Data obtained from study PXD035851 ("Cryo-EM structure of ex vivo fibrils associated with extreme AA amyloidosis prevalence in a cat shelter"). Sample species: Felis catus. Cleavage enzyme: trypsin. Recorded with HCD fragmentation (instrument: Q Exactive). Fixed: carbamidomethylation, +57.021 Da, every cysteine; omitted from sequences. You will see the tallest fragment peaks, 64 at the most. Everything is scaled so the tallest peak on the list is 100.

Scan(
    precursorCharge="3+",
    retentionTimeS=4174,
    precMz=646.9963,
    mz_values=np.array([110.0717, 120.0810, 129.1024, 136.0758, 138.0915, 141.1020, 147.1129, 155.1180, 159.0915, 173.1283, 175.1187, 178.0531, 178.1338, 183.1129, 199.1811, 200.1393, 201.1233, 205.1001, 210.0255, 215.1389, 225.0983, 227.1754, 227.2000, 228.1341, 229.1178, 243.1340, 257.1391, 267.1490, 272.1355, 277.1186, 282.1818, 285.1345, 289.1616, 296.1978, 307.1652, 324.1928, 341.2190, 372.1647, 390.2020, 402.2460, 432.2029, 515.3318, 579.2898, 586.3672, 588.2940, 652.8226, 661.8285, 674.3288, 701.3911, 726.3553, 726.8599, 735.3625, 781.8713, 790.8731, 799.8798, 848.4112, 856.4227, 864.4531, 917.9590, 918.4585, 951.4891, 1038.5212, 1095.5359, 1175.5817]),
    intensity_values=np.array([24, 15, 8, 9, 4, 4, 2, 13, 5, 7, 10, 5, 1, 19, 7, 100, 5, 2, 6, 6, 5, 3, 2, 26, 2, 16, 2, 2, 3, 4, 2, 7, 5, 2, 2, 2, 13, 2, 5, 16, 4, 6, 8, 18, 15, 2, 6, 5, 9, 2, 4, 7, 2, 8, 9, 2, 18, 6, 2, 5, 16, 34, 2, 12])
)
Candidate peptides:
  NLLEFFHSSYDAILNR - 0.99
Monoisotopic mass: 1937.9636 Da
Error: +1.8 ppm
Matched intensity: 80%
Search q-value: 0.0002
Protein: Acyl-coenzyme A oxidase (ACOX2, A0ABI7YSE2)
Neutral mass: 1937.967 Da
Residues whose order the peaks leave open: N1-L2
Peak annotations:
immonium H	110.0717
immonium F	120.0810
immonium Y	136.0758
y1+	175.1187
int(LL-CO)	199.1811
a2+	200.1393
int(LE-CO)	215.1389
int(HS)	225.0983
int(LL)	227.1754
b2+	228.1341
int(LE)	243.1340
int(FH-CO)	257.1391
y2-NH3+	272.1355
int(EF)	277.1186
int(FH)	285.1345
y2+	289.1616
b3-NH3+	324.1928
b3+	341.2190
int(FHS)	372.1647
int(LEF)	390.2020
y3+	402.2460
int(FFH)	432.2029
y4+	515.3318
y10-H2O++	579.2898
y5+	586.3672
y10++	588.2940
y11-H2O++	652.8226
y11++	661.8285
y6+	701.3911
y12-H2O++	726.3553
y12++	735.3625
y13-H2O++	790.8731
y13++	799.8798
y14++	856.4227
y7+	864.4531
y8+	951.4891
y9+	1038.5212
y10+	1175.5817